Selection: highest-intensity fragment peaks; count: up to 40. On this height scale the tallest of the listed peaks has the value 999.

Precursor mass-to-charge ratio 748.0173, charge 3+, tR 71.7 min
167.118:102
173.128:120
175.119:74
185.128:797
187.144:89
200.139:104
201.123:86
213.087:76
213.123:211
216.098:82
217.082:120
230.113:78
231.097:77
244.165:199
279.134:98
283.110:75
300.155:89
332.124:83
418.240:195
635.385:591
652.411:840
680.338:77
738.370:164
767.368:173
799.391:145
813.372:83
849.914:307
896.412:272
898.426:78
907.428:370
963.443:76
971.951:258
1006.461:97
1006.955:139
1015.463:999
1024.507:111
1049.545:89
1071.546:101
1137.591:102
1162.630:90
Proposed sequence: (+42.01)-GLSEDTTEETLKESFDGSVR - confident, 99%
Chemical formula: C93H148N24O40
Mass error: +0.7 ppm
Intensity explained: 64%
Bonds covered: 12 of 19
Taxon: Homo sapiens
Precursor neutral mass: 2241.030 Da
Assigned peaks: 1015.463 -> y18++; 185.128 -> a2+; 907.428 -> y16++; 849.914 -> y15++; 896.412 -> y8+; 971.951 -> y17++; 213.123 -> b2+; 418.240 -> y4+; 767.368 -> y7+; 799.391 -> y14++; 1006.955 -> y18-NH3++; 217.082 -> int SE; 173.128 -> int LS-CO; 1024.507 -> y9+; 1137.591 -> y10+; 1006.461 -> y18-H2O++; 300.155 -> b3+; 201.123 -> int LS; 898.426 -> y16-H2O++; 231.097 -> int TE; 680.338 -> y6+; 963.443 -> y17-NH3++; 213.087 -> int TE-H2O; 175.119 -> y1+

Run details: The sample analysed here came from Homo sapiens. The protease used was trypsin. Fragmentation was done with HCD.